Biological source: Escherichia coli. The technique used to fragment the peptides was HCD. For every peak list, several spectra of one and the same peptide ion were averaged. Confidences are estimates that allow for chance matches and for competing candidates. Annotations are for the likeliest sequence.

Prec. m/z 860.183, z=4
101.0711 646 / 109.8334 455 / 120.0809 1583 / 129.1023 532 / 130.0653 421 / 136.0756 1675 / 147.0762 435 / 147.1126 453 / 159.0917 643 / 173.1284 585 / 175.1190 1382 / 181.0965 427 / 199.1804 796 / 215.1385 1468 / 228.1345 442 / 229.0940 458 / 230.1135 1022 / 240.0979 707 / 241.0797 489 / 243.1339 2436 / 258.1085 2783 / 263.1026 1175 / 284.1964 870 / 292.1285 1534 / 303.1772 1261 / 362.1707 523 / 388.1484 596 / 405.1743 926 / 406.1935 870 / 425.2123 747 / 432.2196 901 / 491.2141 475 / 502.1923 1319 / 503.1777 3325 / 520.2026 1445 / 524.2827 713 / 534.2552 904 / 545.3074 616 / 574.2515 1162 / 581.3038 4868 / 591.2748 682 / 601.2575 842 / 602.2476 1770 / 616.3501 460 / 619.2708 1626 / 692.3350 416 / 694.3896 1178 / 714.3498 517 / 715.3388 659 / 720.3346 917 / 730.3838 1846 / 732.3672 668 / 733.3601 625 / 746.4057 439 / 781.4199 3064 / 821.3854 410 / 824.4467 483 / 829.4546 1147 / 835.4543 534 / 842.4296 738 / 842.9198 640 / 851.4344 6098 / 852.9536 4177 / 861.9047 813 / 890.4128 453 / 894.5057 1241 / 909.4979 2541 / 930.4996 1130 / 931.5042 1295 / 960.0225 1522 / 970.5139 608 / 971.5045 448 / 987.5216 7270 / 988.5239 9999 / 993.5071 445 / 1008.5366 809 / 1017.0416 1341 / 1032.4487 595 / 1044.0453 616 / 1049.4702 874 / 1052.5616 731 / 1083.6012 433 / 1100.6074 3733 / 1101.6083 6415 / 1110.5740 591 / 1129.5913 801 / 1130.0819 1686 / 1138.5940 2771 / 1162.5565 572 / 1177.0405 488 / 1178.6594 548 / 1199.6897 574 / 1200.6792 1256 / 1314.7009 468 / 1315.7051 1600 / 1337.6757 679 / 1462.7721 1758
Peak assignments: 101.07 Imm-Q; 136.08 Imm-Y; 159.09 Imm-W; 175.12 y1; 215.14 a2; 243.13 b2; 284.20 int(GLL); 406.19 b3; 425.21 y3; 524.28 y4; 534.26 b4; 581.30 y5; 692.34 a5; 694.39 y6; 720.33 b5; 781.42 y7; 821.39 b6; 824.45 y15²⁺; 852.95 y16²⁺; 894.51 y8; 909.50 y17²⁺; 960.02 y18²⁺; 1008.54 y19-NH3²⁺; 1017.04 y19²⁺; 1032.45 b8-NH3; 1044.05 y20-NH3²⁺; 1049.47 b8; 1052.56 y20²⁺; 1130.08 y22-NH3²⁺; 1138.59 y22²⁺; 1162.56 b9; 1178.66 y11
Suggested sequence: LEYQWTNNIGDANTIGTRPDNGLLSLGVSYR - confident, 99%
Theoretical neutral mass: 3436.7011 Da | Share of listed intensity explained: 33%